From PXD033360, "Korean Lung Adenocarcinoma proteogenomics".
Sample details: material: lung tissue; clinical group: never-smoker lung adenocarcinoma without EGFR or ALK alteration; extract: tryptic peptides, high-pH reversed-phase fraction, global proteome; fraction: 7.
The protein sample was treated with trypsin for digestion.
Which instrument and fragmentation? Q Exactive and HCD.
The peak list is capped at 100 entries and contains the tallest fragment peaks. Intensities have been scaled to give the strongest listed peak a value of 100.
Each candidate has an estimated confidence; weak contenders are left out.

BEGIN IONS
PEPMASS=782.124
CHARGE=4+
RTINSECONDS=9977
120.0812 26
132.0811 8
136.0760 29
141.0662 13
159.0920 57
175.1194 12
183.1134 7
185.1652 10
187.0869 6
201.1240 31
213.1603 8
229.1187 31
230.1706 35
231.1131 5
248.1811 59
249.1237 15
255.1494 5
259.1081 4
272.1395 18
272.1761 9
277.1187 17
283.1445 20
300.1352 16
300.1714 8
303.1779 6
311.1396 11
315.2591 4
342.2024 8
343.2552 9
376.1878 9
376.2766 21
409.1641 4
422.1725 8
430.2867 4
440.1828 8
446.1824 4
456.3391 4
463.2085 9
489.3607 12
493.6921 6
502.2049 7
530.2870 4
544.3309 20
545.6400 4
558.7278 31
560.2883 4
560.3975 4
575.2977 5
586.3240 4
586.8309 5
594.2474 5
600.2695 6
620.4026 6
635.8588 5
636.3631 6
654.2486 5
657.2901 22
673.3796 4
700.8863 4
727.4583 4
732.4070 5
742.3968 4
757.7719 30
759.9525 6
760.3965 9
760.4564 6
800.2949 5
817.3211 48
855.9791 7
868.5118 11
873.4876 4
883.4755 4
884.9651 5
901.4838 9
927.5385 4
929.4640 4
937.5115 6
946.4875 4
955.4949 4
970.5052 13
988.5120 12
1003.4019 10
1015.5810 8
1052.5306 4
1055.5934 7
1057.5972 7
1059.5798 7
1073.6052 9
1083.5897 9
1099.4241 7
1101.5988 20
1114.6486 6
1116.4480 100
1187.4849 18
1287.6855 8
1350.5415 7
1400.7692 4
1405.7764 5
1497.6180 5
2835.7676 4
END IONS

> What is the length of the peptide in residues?
23 amino acid residues.

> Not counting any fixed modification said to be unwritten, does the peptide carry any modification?
Yes. Mods: a TMT 6/10/11-plex tag on the N-terminus, oxidation on P16, carbamidomethylation on C18 and carbamidomethylation on C21.

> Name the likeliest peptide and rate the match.
(tmt)-EVIQSDSLWLVEFYAP(ox)WC(cam)GHC(cam)QR
Confidence: 0.90

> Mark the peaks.
120.0812 [immonium F]; 136.0760 [immonium Y]; 159.0920 [immonium W]; 175.1194 [y1]; 183.1134 [internal SL-18]; 185.1652 [internal VI-28]; 201.1240 [internal SL]; 213.1603 [internal VI]; 229.1187 [internal VE]; 230.1706 [tag ion]; 249.1237 [internal EF-28]; 259.1081 [internal EF-18]; 272.1395 [internal P(ox)W-28]; 272.1761 [internal LW-28]; 277.1187 [internal EF]; 283.1445 [internal FY-28]; 300.1352 [internal P(ox)W]; 300.1714 [internal LW]; 303.1779 [y2]; 311.1396 [internal FY]; 342.2024 [internal LVE]; 376.1878 [internal VEF]; 409.1641 [y6^2]; 422.1725 [internal EFY-18]; 430.2867 [a2]; 440.1828 [internal EFY]; 446.1824 [y3-17]; 463.2085 [y3]; 493.6921 [y7-17^2]; 502.2049 [y7^2]; 558.7278 [y8^2]; 594.2474 [y9^2]; 600.2695 [y4]; 654.2486 [internal P(ox)WC(cam)GH]; 657.2901 [y5]; 800.2949 [y6-17]; 817.3211 [y6]; 873.4876 [a6]; 883.4755 [b6-18]; 901.4838 [b6]; 970.5052 [b7-18]; 988.5120 [b7]; 1003.4019 [y7]; 1073.6052 [a8]; 1083.5897 [b8-18]; 1099.4241 [y8-17]; 1101.5988 [b8]; 1116.4480 [y8]; 1187.4849 [y9]; 1287.6855 [b9]; 1350.5415 [y10]; 1400.7692 [b10]; 1497.6180 [y11]